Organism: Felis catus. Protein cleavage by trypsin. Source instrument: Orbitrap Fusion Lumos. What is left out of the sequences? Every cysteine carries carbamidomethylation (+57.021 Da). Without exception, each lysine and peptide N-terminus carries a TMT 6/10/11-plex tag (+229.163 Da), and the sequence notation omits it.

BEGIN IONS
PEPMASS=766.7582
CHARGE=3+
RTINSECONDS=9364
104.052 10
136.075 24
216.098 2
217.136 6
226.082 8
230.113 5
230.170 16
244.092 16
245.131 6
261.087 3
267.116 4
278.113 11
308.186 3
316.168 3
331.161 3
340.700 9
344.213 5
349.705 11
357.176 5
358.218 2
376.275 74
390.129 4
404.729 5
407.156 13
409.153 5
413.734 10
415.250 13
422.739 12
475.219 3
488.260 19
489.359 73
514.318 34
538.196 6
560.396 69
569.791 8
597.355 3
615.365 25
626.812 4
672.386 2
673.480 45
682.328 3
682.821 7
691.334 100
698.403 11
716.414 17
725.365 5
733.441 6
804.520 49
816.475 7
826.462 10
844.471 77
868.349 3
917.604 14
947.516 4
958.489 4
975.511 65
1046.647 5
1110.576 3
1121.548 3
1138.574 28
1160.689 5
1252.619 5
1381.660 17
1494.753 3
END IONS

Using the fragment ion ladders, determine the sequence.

Precursor neutral mass is 2297.253 Da (m/z 766.7582, charge state 3+).

y-ion ladder, read starting at the C-terminus, from H2O plus a proton (19.018):
y1 376.275: +357.257 = K(+229.16)
y2 489.359: +113.084 = L/I
y3 560.396: +71.037 = A
y4 673.480: +113.084 = L/I
y5 804.520: +131.040 = M
y6 917.604: +113.084 = L/I
y7 1046.647: +129.043 = E
y8 1160.689: +114.042 = N
Last y ion to whole peptide (MH+): 1137.57 = an open gap

b ladder from the N-terminus, baseline proton = 1.007:
b1 344.213: +343.206 = N with the terminal +229.16
b2 415.250: +71.037 = A
b3 514.318: +99.068 = V
b4 615.365: +101.047 = T
b5 716.414: +101.049 = T
b6 844.471: +128.057 = Q
b7 975.511: +131.040 = M
b8 1138.574: +163.063 = Y
b9 1252.619: +114.045 = N
b10 1381.660: +129.041 = E
b11 1494.753: +113.093 = L/I

The spectrum matches NAVTTQMYNEIMLALK, whose calculated mass is 2297.253 Da. The masses do not tell L from I, so that choice is not read from the ladders.

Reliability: very high
Ion assignments:
376.28,y1
489.36,y2
560.40,y3
673.48,y4
804.52,y5
917.60,y6
1046.65,y7
1160.69,y8
344.21,b1
415.25,b2
514.32,b3
615.37,b4
716.41,b5
844.47,b6
975.51,b7
1138.57,b8
1252.62,b9
1381.66,b10
1494.75,b11
597.36,b4-H2O
698.40,b5-H2O
826.46,b6-H2O
958.49,b7-NH3
1121.55,b8-NH3
816.48,a6
947.52,a7
1110.58,a8
216.10,internal-NE-CO
217.14,internal-IM-CO
226.08,internal-NE-H2O
230.11,internal-TQ
244.09,internal-NE
245.13,internal-IM
278.11,internal-YN
316.17,internal-MLA
331.16,internal-TTQ
357.18,internal-NEI
358.22,internal-IML
407.16,internal-YNE
409.15,internal-MYN
538.20,internal-MYNE
104.05,immonium M
136.08,immonium Y
230.17,tag ion